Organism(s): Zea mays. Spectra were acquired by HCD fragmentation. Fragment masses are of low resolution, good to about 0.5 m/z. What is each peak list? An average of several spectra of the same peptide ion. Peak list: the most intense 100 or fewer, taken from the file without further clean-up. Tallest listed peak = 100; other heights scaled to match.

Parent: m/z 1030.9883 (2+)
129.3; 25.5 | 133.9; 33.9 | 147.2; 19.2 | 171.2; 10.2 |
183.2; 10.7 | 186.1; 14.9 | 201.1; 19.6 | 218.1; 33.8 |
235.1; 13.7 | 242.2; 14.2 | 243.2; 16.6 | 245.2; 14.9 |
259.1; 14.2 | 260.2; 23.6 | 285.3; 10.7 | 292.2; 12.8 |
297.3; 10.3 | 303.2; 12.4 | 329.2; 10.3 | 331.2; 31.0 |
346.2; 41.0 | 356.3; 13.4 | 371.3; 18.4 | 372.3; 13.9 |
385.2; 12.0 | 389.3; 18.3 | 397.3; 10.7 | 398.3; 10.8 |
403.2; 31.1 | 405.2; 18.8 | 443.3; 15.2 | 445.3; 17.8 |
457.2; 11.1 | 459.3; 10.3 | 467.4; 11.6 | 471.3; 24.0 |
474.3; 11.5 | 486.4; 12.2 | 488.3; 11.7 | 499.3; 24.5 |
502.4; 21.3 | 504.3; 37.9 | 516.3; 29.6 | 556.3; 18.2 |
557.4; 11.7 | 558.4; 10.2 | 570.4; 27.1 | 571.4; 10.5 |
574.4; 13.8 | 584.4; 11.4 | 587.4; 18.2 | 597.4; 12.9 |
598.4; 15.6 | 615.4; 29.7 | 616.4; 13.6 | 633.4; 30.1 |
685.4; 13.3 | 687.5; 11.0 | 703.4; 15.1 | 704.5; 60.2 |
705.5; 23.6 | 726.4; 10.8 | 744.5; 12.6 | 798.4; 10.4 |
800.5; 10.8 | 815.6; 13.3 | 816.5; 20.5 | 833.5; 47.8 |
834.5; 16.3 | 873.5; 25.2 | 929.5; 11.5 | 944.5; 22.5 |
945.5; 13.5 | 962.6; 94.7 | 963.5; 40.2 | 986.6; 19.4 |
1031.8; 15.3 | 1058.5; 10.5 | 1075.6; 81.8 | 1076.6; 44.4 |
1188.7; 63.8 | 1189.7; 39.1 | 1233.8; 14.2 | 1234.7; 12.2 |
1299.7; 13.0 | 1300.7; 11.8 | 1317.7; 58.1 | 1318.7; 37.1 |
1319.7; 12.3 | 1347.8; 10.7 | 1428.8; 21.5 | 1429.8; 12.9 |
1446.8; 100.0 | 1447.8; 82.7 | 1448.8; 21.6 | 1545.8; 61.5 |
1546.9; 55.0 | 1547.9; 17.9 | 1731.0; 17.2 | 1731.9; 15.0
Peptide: IGC(cam)GQVEELIEEAEDELK
Assignment confidence: secure
Could also be: none
PTMs: carbamidomethylation on C3; Formula: C86H141N21O35S; Calculated monoisotopic mass: 2059.9620 Da; Intensity explained: 64%; Backbone bonds with an ion: 15 of 17; Order not fixed by the main ion series: I1-G2, G4-Q5
Fragment annotation:
- y1, 147.2
- b2, 171.2
- y2-18, 242.2
- y2, 260.2
- a3, 303.2
- b3, 331.2
- y3-18, 371.3
- y3, 389.3
- y4-18, 486.4
- a5, 488.3
- b5-17, 499.3
- y4, 504.3
- b5, 516.3
- a6, 587.4
- b6-18, 597.4
- b6-17, 598.4
- b6, 615.4
- y5, 633.4
- y6-17, 687.5
- y6, 704.5
- y6 M+1, 705.5
- b7-18, 726.4
- b7, 744.5
- y7-17, 816.5
- y7, 833.5
- y7 M+1, 834.5
- b8, 873.5
- y8-18, 944.5
- y8, 962.6
- y8 M+1, 963.5
- b9, 986.6
- y9, 1075.6
- y9 M+1, 1076.6
- y10, 1188.7
- y10 M+1, 1189.7
- y11-18, 1299.7
- y11, 1317.7
- y11 M+1, 1318.7
- b13, 1428.8
- b13 M+1, 1429.8
- y12, 1446.8
- y12 M+1, 1447.8
- y13, 1545.8
- y13 M+1, 1546.9
- y15, 1731.0
- y15 M+1, 1731.9